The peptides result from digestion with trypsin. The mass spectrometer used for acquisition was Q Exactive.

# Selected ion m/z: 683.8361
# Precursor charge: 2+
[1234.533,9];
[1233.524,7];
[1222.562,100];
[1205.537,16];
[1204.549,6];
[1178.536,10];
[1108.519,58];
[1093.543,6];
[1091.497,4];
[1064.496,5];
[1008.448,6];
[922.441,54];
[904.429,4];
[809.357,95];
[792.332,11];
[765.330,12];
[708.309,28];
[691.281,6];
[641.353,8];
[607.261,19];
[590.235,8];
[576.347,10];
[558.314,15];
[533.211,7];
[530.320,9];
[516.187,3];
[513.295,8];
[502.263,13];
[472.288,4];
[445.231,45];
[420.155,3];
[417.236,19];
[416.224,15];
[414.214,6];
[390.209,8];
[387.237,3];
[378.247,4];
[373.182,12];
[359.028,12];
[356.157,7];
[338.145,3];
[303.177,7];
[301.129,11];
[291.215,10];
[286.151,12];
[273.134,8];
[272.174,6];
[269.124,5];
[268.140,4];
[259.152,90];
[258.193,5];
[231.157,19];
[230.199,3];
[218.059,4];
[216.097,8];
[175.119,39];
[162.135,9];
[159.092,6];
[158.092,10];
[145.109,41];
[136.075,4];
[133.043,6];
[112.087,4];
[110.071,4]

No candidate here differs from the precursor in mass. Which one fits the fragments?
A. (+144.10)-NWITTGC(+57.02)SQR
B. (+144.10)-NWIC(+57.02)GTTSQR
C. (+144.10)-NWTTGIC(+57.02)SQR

A, that is, (+144.10)-NWITTGC(+57.02)SQR.

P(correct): 99%
Labelled peaks: immonium R-NH3 (112.087), immonium C(cam) (133.043), tag ion (145.109), y1-NH3 (158.092), immonium W (159.092), y1 (175.119), internal SQ (216.097), internal GC(+57.02) (218.059), a1 (231.157), b1 (259.152), y2-NH3 (286.151), y2 (303.177), y3-NH3 (373.182), y3 (390.209), a2 (417.236), internal TTGC(+57.02) (420.155), b2 (445.231), internal WITT (502.263), a3 (530.320), y4-NH3 (533.211), b3 (558.314), y5-NH3 (590.235), y5 (607.261), b4-H2O (641.353), y6-NH3 (691.281), y6 (708.309), y7-NH3 (792.332), y7 (809.357), y8-H2O (904.429), y8 (922.441), b8 (1064.496), y9-NH3 (1091.497), y9 (1108.519)